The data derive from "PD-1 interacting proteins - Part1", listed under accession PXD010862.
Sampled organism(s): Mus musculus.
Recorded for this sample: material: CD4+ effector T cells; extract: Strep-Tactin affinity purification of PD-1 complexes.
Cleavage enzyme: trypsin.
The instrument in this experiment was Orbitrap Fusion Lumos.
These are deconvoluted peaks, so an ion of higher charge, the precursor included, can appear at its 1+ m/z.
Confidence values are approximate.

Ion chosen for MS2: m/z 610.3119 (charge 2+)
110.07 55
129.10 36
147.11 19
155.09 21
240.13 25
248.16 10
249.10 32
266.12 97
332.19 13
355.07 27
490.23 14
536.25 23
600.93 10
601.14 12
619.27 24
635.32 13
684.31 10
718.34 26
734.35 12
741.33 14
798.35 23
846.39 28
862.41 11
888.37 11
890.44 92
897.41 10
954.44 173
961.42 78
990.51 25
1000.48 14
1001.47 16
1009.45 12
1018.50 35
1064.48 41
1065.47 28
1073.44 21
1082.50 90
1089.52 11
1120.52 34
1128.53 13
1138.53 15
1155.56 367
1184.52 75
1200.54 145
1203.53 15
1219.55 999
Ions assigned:
- y1 +K, 147.11
- y2 +T, 248.16
- y6, 734.35
- y7 +Q, 862.41
- y8 +K, 990.51
- y1-H2O, 129.10
Peptide call: TQKQELEDTK
ID confidence: 90%
Also possible: none in contention
Calculated mass: 1218.6092 Da | Matched intensity: 4% | Bonds covered: 5 of 9 | Source protein: Rho GTPase-activating protein 45 (Arhgap45, Q3TBD2) | Protein positions: 474-483 | Protein's organism: Mus musculus